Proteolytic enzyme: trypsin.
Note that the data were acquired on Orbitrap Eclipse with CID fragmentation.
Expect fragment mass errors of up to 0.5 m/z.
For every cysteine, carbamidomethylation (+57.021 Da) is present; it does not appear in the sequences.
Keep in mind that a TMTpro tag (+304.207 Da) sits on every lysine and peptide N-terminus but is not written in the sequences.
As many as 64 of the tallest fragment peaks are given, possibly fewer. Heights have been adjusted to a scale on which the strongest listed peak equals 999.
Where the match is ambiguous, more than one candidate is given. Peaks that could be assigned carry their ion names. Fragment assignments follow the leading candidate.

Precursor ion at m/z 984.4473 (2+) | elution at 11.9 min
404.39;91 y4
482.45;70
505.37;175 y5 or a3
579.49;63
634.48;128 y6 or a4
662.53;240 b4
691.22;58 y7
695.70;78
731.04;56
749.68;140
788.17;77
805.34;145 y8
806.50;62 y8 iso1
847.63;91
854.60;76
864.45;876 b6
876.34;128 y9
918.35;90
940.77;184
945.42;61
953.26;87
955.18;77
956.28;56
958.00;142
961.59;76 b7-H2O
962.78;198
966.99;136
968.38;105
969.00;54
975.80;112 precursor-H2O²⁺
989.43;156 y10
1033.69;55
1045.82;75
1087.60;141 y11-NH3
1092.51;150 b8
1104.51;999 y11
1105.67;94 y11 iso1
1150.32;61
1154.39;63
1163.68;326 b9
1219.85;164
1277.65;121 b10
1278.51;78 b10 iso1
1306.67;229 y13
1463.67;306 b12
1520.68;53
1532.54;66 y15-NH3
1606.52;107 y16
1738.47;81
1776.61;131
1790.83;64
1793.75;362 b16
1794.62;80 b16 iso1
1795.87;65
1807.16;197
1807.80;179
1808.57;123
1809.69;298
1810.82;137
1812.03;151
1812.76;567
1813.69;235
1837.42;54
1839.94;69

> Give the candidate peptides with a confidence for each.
{"GGNESDDLANGETGGDR": 0.99}

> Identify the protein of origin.
Transport and Golgi organization protein 1 homolog (Mia3, Q8BI84), residues 1454 to 1470.

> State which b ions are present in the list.
b4, b6, b8, b9, b10, b12 and b16.

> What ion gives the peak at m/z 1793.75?
The peak at m/z 1793.75 is assigned to b16, which represents the first 16 residues (GGNESDDLANGETGGD), charge 1+.